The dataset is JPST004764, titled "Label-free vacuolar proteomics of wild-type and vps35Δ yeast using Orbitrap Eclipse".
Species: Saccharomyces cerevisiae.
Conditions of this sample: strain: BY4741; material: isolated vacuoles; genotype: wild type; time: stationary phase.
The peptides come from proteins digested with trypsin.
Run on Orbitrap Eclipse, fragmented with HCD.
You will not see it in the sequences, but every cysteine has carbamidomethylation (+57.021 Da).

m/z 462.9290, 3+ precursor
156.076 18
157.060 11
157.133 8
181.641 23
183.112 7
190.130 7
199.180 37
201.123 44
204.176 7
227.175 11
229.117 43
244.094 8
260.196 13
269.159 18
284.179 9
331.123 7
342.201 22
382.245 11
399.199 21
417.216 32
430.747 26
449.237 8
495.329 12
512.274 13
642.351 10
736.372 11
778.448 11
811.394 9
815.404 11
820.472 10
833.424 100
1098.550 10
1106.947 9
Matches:
* ILDLVPSHIHDK (0.99)
Calculated mass: 1385.7667 Da
Share of listed intensity explained: 54%
Cleavages seen: 5 of 11
Observed mass: 1385.765 Da
Order not shown by the fragments: L4-V5, S7-I9, H10-K12
Peak assignments: 399.199: y3+, 736.372: y6+, 833.424: y7+, 417.216: y7++, 227.175: b2+, 342.201: b3+, 199.180: a2+, 201.123: int(LD-CO), 229.117: int(LD)